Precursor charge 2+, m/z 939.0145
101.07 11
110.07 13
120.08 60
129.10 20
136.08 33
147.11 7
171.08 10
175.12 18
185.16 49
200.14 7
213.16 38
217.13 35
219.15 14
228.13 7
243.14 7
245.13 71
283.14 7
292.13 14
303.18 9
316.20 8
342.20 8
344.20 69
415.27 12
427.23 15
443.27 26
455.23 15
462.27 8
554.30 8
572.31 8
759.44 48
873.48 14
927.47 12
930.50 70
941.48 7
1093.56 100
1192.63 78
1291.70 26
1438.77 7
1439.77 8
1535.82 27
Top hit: VIEPFVVYGNPSLSSIR
Confidence in the match: 99%
Could also be: none found
Modifications: none; Precursor mass error: +2.7 ppm; Share of listed intensity explained: 80%; Cleavages seen: 11 of 16; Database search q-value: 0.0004; Taxon: Drosophila melanogaster; Stretches of unproven order: V1-I2, P11-L13, S14-I16
Fragment matches: 175.12 y1, 462.27 y4, 759.44 y7, 873.48 y8, 930.50 y9, 1093.56 y10, 1192.63 y11, 1291.70 y12, 1438.77 y13, 1535.82 y14, 213.16 b2, 342.20 b3, 185.16 a2, 217.13 int. PF-CO, 243.14 int. IE, 245.13 int. PF, 344.20 int. PFV, 443.27 int. PFVV, 120.08 immonium F, 136.08 immonium Y, 1439.77 y13 iso1

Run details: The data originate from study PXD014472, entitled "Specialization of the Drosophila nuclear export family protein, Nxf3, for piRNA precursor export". The biological material was derived from Drosophila melanogaster. The study asks how piRNA precursors from dual-strand clusters in Drosophila ovaries are exported from the nucleus, and identifies Bootlegger and Nxf3 as required factors. Nxf3 was immunoprecipitated from wild-type ovaries and its co-purifying proteins were identified by mass spectrometry. The sample: strain: w1118; material: ovary; genotype: wild type (control); time: 3-5 days old; treatment: Nxf3 immunoprecipitation; extract: anti-Nxf3 immunoprecipitate, on-bead trypsin digest. Protease used: trypsin. Fragment spectra were generated by HCD and measured on Q Exactive HF.